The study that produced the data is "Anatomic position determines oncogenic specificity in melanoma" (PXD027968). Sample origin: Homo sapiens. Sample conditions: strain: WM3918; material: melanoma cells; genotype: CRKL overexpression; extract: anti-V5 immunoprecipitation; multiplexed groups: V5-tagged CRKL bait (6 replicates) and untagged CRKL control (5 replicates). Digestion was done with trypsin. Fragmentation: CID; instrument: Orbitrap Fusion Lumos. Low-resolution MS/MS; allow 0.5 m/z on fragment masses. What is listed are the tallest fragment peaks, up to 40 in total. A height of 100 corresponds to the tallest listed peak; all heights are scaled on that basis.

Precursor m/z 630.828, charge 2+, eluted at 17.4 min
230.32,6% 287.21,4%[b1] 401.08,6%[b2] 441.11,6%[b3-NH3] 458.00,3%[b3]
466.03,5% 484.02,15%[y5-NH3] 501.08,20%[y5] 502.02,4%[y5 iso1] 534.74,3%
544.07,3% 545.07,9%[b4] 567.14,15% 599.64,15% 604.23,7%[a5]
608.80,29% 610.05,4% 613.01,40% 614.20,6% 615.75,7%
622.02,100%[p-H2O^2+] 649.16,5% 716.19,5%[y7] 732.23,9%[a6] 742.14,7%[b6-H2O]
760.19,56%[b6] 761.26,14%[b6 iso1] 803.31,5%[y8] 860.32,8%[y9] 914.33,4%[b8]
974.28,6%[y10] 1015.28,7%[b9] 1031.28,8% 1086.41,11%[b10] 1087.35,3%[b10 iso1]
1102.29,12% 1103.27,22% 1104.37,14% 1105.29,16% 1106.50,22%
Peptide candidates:
* (+229.16)-GNGSSQPGTAR | very strong, 99%
Chemical formula: C47[13C]4H86N17[15N]O19
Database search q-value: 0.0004
Organism: Homo sapiens